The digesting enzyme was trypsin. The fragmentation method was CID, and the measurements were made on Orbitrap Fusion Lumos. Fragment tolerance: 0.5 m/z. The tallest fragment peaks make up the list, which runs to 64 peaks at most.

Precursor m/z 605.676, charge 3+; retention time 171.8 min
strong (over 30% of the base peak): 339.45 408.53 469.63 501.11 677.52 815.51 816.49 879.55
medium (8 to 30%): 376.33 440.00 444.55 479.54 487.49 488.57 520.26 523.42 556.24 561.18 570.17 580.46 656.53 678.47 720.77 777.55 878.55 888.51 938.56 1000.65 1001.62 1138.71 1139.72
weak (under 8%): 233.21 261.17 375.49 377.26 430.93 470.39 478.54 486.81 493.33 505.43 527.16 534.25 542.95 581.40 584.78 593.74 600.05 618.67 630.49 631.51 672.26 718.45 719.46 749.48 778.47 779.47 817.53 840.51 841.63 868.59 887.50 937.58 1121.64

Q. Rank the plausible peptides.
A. (+229.16)-TDAIFTPYPGFK(+229.16)
Conf.: high

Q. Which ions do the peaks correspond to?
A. 339.45 is y4++, 376.33 is y1, 377.26 is y1 isotope, 430.93 is b6-H2O++, 440.00 is b6++, 469.63 is y6++, 479.54 is b7-H2O++, 488.57 is b7++, 505.43 is y2-H2O, 520.26 is y7++, 523.42 is y2, 570.17 is b8++, 580.46 is y3, 581.40 is y3 isotope, 630.49 is b4, 677.52 is y4, 720.77 is b11++, 749.48 is a5, 777.55 is b5, 778.47 is b5 isotope, 840.51 is y5, 878.55 is b6, 937.58 is y6, 1138.71 is b8

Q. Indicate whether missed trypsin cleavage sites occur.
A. Zero missed sites.

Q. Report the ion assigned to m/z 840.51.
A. The peak at m/z 840.51 comes from y5, that is, the last 5 residues (YPGFK), charge 1+.

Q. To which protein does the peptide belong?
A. MAP3K12-binding inhibitory protein 1 (MBIP, Q9NS73), residues 197 to 208.